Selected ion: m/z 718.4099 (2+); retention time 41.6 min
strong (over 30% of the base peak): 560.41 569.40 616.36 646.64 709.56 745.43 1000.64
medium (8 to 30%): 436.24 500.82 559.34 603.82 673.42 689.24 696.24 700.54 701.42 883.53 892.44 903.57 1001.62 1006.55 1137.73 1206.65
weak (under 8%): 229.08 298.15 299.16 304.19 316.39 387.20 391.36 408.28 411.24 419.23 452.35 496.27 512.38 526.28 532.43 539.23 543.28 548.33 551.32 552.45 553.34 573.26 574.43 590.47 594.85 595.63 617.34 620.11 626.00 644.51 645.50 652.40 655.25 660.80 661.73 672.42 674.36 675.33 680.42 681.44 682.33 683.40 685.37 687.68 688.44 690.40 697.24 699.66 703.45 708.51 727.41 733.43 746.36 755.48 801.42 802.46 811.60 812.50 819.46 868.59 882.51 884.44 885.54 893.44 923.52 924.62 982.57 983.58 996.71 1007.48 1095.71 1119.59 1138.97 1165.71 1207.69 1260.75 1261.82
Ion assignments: 299.16 = b3, 408.28 = a4, 419.23 = b4-17, 436.24 = b4, 500.82 = y10^2+, 560.41 = y11-18^2+, 569.40 = y11^2+, 590.47 = y6, 616.36 = b6-18, 685.37 = y7-18, 703.45 = y7, 709.56 = precursor-18^2+, 733.43 = b7, 802.46 = y8, 885.54 = y9-18, 903.57 = y9, 982.57 = y10-18, 1000.64 = y10, 1001.62 = y10 isotope, 1119.59 = y11-18, 1137.73 = y11
Assignment: NAIHPTVISLSGAR
P(correct): 99%
Modified residues: none
Chemical formula: C62H106N20O19
Monoisotopic mass: 1434.7943 Da
Precursor mass error: +7.6 ppm
Backbone bonds with an ion: 6 of 13
Protein: DNA gyrase subunit B (gyrB, A0A1E7YJ33)
Taxon: Acidithiobacillus caldus
Precursor neutral mass: 1434.805 Da

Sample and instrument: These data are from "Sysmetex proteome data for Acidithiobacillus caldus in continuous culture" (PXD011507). The sample comes from Acidithiobacillus caldus. Recorded for this sample: strain: DSM 8584; genome: GCF_000175575.2; setting: axenic continuous culture, 38 °C; medium: Mackintosh basal salt medium with 5 mM potassium tetrathionate, pH 2.0. Cleavage enzyme: trypsin. Instrument: LTQ Orbitrap Elite; fragmentation: CID. Fragment masses are of low resolution, good to about 0.5 m/z.